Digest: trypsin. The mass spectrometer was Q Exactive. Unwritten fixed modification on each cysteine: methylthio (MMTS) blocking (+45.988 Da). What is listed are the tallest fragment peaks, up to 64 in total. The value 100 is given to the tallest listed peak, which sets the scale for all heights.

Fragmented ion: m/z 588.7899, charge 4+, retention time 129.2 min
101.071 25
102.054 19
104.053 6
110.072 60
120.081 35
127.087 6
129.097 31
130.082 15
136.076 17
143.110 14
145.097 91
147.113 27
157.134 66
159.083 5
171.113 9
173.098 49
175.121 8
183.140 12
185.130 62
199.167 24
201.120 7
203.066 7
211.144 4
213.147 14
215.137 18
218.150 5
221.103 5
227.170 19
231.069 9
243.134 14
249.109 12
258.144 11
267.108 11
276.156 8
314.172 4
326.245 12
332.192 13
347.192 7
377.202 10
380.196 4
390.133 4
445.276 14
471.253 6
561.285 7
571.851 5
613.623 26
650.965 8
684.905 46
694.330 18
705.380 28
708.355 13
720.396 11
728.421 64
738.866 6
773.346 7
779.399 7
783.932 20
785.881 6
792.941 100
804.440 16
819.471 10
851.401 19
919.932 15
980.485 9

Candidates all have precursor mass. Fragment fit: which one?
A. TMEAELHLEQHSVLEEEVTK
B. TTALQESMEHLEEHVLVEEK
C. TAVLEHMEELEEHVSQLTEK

It's C: TAVLEHMEELEEHVSQLTEK.

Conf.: 99%
Marked peaks: 147.113 y1; 276.156 y2; 377.202 y3; 705.380 y6; 804.440 y7; 471.253 y8^2; 785.881 y13^2; 851.401 y14^2; 919.932 y15^2; 613.623 y15^3; 694.330 y17^3; 258.144 y2-18; 145.097 a2; 390.133 internal-MEE; 101.071 Imm-Q; 102.054 Imm-E; 104.053 Imm-M; 110.072 Imm-H